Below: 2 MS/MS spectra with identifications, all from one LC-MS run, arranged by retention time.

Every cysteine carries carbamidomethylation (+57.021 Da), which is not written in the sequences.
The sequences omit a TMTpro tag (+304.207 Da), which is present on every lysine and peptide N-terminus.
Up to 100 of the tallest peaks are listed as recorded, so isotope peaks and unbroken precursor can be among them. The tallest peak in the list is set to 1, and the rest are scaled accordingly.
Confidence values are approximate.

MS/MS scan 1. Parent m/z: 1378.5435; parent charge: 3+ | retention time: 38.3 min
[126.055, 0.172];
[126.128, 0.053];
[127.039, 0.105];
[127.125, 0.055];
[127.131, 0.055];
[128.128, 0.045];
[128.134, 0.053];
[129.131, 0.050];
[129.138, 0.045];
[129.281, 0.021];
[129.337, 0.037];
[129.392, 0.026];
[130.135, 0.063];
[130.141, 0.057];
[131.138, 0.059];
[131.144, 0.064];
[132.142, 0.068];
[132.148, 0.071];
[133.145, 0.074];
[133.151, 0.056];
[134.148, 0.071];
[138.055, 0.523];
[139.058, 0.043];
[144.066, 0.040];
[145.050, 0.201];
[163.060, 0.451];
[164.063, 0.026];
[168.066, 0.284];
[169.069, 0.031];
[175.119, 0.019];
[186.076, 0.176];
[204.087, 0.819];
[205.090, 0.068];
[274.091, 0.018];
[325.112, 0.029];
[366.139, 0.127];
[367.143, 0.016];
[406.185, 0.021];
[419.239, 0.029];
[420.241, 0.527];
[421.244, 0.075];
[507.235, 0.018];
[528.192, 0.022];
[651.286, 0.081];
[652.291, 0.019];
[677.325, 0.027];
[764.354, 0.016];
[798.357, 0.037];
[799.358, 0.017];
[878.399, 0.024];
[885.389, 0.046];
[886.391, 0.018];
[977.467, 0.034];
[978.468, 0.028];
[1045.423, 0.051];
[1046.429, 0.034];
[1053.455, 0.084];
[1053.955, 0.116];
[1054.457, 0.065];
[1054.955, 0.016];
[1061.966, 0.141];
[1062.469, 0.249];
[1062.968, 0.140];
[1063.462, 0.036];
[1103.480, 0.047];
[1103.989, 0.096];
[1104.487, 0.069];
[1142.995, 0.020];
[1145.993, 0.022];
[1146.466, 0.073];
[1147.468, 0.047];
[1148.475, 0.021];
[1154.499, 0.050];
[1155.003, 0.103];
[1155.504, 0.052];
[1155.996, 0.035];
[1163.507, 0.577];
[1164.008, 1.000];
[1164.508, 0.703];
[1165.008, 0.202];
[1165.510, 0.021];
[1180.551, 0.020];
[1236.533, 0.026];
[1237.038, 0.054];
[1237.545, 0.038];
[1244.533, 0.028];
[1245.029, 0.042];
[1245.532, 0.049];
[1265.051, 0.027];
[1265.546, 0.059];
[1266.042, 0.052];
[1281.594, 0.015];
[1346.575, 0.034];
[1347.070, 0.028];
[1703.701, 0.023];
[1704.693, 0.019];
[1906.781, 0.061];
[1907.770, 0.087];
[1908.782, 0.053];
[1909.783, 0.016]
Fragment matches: 126.128 tag reporter, 127.125 tag reporter, 127.131 tag reporter, 128.128 tag reporter, 128.134 tag reporter, 129.131 tag reporter, 129.138 tag reporter, 130.135 tag reporter, 130.141 tag reporter, 131.138 tag reporter, 131.144 tag reporter, 132.142 tag reporter, 132.148 tag reporter, 133.145 tag reporter, 133.151 tag reporter, 134.148 tag reporter, 138.055 HexNAc fragment oxonium, 139.058 HexNAc fragment oxonium iso1, 144.066 HexNAc fragment oxonium, 168.066 HexNAc-2H2O oxonium, 169.069 HexNAc-2H2O oxonium iso1, 175.119 y1, 186.076 HexNAc-H2O oxonium, 204.087 HexNAc oxonium, 205.090 HexNAc oxonium iso1, 366.139 HexHexNAc oxonium, 367.143 HexHexNAc oxonium iso1, 406.185 y3, 420.241 b1, 421.244 b1 iso1, 507.235 y4, 528.192 Hex2HexNAc oxonium, 651.286 y6, 652.291 y6 iso1, 677.325 b3, 764.354 b4, 798.357 y7, 799.358 y7 iso1, 878.399 b5, 885.389 y8, 886.391 y8 iso1, 977.467 b6, 978.468 b6 iso1, 1045.423 y9, 1046.429 y9 iso1, 1061.966 Y0^2+, 1062.469 Y0^2+ iso1, 1062.968 Y0^2+ iso2, 1063.462 Y0^2+ iso3, 1146.466 y10, 1147.468 y10 iso1, 1148.475 y10 iso2, 1163.507 Y1^2+, 1164.008 Y1^2+ iso1, 1164.508 Y1^2+ iso2, 1165.008 Y1^2+ iso3, 1236.533 Y1+Fuc^2+, 1237.038 Y1+Fuc^2+ iso1, 1237.545 Y1+Fuc^2+ iso2, 1265.051 Y2^2+, 1265.546 Y2^2+ iso1, 1266.042 Y2^2+ iso2, 1703.701 y15, 1704.693 y15 iso1
Best candidate: DPCSN[+2010.6921]VTCSFGSTCAR, probable
Bond coverage: 12 of 15; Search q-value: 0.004; Organism: Homo sapiens

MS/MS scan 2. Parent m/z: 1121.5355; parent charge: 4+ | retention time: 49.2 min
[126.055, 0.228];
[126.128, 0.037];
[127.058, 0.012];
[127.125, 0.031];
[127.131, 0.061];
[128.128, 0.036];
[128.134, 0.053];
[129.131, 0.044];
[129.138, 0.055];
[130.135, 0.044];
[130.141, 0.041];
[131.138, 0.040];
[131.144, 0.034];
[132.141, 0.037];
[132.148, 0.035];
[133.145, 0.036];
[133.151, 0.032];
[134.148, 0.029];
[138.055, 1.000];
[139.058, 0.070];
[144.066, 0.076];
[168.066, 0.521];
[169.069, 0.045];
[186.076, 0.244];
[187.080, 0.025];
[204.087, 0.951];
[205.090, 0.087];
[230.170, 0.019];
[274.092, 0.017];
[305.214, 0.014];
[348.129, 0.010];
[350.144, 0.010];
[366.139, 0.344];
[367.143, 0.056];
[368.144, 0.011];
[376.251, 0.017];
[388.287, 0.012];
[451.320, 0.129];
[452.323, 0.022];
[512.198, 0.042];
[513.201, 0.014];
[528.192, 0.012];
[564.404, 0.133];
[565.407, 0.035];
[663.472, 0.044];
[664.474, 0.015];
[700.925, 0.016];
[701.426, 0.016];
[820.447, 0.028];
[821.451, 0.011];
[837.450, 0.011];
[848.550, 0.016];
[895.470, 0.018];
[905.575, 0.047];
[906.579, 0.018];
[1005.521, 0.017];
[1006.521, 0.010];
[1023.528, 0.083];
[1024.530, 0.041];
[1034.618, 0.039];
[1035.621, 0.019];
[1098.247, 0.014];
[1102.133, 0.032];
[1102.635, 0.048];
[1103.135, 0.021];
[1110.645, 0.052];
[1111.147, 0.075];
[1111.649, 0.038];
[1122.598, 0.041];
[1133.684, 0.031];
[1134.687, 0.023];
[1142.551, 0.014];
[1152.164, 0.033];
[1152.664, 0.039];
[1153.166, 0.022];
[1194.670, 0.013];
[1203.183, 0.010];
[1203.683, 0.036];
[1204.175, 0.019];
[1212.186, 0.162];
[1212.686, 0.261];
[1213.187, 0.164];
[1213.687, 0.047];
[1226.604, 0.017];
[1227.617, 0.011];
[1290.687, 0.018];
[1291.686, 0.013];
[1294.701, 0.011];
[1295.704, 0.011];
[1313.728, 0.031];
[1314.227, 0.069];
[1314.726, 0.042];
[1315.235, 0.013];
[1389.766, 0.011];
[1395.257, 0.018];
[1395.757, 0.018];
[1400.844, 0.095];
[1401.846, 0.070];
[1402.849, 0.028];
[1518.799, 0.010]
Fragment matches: 126.128 tag reporter, 127.125 tag reporter, 127.131 tag reporter, 128.128 tag reporter, 128.134 tag reporter, 129.131 tag reporter, 129.138 tag reporter, 130.135 tag reporter, 130.141 tag reporter, 131.138 tag reporter, 131.144 tag reporter, 132.141 tag reporter, 132.148 tag reporter, 133.145 tag reporter, 133.151 tag reporter, 134.148 tag reporter, 138.055 HexNAc fragment oxonium, 139.058 HexNAc fragment oxonium iso1, 144.066 HexNAc fragment oxonium, 168.066 HexNAc-2H2O oxonium, 169.069 HexNAc-2H2O oxonium iso1, 186.076 HexNAc-H2O oxonium, 187.080 HexNAc-H2O oxonium iso1, 204.087 HexNAc oxonium, 205.090 HexNAc oxonium iso1, 274.092 NeuAc-H2O oxonium, 305.214 whole tag, 366.139 HexHexNAc oxonium, 367.143 HexHexNAc oxonium iso1, 368.144 HexHexNAc oxonium iso2, 376.251 b1, 451.320 y1, 452.323 y1 iso1, 512.198 HexHexNAcFuc oxonium, 513.201 HexHexNAcFuc oxonium iso1, 528.192 Hex2HexNAc oxonium, 564.404 y2, 565.407 y2 iso1, 663.472 y3, 664.474 y3 iso1, 700.925 y11^2+, 701.426 y11^2+ iso1, 820.447 b5, 821.451 b5 iso1, 848.550 y5, 905.575 y6, 906.579 y6 iso1, 1034.618 y7, 1035.621 y7 iso1, 1110.645 Y0^2+, 1111.147 Y0^2+ iso1, 1111.649 Y0^2+ iso2, 1133.684 y8, 1134.687 y8 iso1, 1212.186 Y1^2+, 1212.686 Y1^2+ iso1, 1213.187 Y1^2+ iso2, 1213.687 Y1^2+ iso3, 1313.728 Y2^2+, 1314.227 Y2^2+ iso1, 1314.726 Y2^2+ iso2, 1315.235 Y2^2+ iso3, 1400.844 y11, 1401.846 y11 iso1, 1402.849 y11 iso2
Best candidate: ANTTQPGIVEGGQVLK carrying about 2263 Da of N-glycan of unsettled composition, probable

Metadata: organism=Homo sapiens. Experimental condition: strain: HEC-50B; material: cells; time: 12 days culture; extract: phosphopeptides (Fe-NTA enrichment); mixed conditions: wild type and MAPK14 knockout, 2D monolayer and 3D spheroid; fraction: 2. The sample was digested using trypsin. The mass spectrometer used was Orbitrap Exploris 480, with HCD as the fragmentation method.